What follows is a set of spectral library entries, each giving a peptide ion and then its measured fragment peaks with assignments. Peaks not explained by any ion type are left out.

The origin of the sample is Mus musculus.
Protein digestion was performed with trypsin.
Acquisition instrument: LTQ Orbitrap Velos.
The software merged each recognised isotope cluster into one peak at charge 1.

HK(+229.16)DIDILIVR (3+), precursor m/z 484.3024
110.072 : 100 <immonium H>
175.120 : 29 <y1+>
230.172 : 21 <whole tag>
296.678 : 8 <b3-H2O++>
362.223 : 25 <b4++>
387.273 : 19 <y3+>
467.332 : 33 <a2+>
478.303 : 12 <parent-H2O+++>
495.327 : 34 <b2+>
500.359 : 38 <y4+>
532.823 : 19 <b7++>
610.355 : 72 <b3+>
613.442 : 44 <y5+>
728.471 : 85 <y6+>
838.467 : 56 <b5+>
841.561 : 22 <y7+>
951.554 : 15 <b6+>
956.583 : 72 <y8+>
1313.844 : 46 <y9+>
1450.904 : 89 <parent+>
Probability: 0.99

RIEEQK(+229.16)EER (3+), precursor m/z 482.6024
157.107 : 8 <y1-H2O+>
158.093 : 7 <y1-NH3+>
175.118 : 48 <y1+>
304.160 : 56 <y2+>
459.764 : 17 <y5++>
476.595 : 10 <parent-H2O+++>
507.299 : 16 <b6++>
524.280 : 14 <y6++>
563.304 : 7 <b7-NH3++>
588.802 : 17 <y7++>
1114.630 : 8 <a7+>
1142.631 : 60 <b7+>
1243.677 : 11 <a8+>
1271.663 : 26 <b8+>
1289.668 : 100 <y8+>
Probability: 0.98

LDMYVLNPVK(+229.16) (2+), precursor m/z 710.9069
104.052 : 42 <immonium M>
136.074 : 25 <immonium Y>
185.163 : 3 <int(VL-CO)>
201.122 : 6 <a2+>
213.158 : 4 <int(VL)>
219.079 : 6 <int(DM-CO)>
228.133 : 8 <int(LN)>
229.116 : 37 <b2+>
230.168 : 40 <whole tag>
235.142 : 12 <int(YV-CO)>
247.072 : 10 <int(DM)>
263.137 : 11 <int(YV)>
267.114 : 19 <int(MY-CO)>
295.109 : 15 <int(MY)>
332.160 : 2 <a3+>
360.156 : 28 <b3+>
376.273 : 43 <y1+>
394.176 : 4 <int(MYV)>
410.134 : 16 <int(DMY)>
475.341 : 13 <y2+>
495.226 : 7 <a4+>
523.216 : 3 <b4+>
554.382 : 5 <y3-H2O+>
572.392 : 100 <y3+>
669.408 : 8 <y4-NH3+>
686.435 : 33 <y4+>
799.518 : 18 <y5+>
898.581 : 5 <y6+>
Probability: 0.99

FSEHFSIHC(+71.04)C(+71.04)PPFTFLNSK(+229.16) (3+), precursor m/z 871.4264
110.071 : 21 <immonium H>
120.081 : 16 <immonium F>
207.112 : 3 <a2+>
230.170 : 10 <whole tag>
342.181 : 11 <int(PPF)>
376.276 : 14 <y1+>
443.230 : 7 <int(PPFT)>
463.308 : 31 <y2+>
473.216 : 6 <a4+>
501.209 : 10 <b4+>
577.351 : 74 <y3+>
590.301 : 3 <int(PPFTF)>
620.282 : 5 <a5+>
648.279 : 13 <b5+>
690.435 : 43 <y4+>
717.303 : 3 <b6-H2O+>
735.314 : 12 <b6+>
764.330 : 5 <b12++>
830.381 : 14 <b7-H2O+>
837.503 : 37 <y5+>
837.868 : 10 <b13++>
848.395 : 9 <b7+>
938.553 : 46 <y6+>
957.453 : 4 <a8+>
985.452 : 24 <b8+>
1085.628 : 15 <y7+>
1131.508 : 7 <a9+>
1159.502 : 21 <b9+>
1165.654 : 3 <y8-NH3+>
1182.674 : 47 <y8+>
1261.715 : 7 <y9-H2O+>
1279.725 : 100 <y9+>
1305.549 : 40 <a10+>
1333.547 : 50 <b10+>
1430.592 : 7 <b11+>
1757.756 : 16 <b14-H2O+>
1775.758 : 3 <b14+>
Probability: 0.99